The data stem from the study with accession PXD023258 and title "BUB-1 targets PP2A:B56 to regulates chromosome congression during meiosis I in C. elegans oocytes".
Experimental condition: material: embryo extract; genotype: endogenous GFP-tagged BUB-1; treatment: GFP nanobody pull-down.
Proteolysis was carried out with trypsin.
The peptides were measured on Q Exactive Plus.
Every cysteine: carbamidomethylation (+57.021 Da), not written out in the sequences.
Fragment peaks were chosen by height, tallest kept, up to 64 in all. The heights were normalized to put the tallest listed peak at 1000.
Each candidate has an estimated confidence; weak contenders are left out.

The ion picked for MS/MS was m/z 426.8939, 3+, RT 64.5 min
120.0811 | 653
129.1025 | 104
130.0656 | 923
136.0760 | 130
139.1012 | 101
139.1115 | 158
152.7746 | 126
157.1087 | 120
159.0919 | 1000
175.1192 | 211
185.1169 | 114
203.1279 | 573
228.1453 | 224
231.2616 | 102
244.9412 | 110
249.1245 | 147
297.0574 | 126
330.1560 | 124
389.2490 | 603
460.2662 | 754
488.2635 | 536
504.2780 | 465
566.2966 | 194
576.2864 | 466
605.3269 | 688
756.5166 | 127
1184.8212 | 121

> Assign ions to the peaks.
y1 at 175.1192, y3 at 389.2490, y4 at 504.2780, y5 at 605.3269, b2 at 228.1453, b4 at 488.2635, y1-H2O at 157.1087, a4 at 460.2662, Y immonium at 136.0760, W immonium at 159.0919

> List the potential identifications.
  RAPYWTDLTR: very high

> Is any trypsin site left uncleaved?
1 altogether: after R1.

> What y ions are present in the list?
y1, y3, y4 and y5.

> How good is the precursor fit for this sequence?
The theoretical m/z is 426.8912, which gives an error of +6.4 ppm.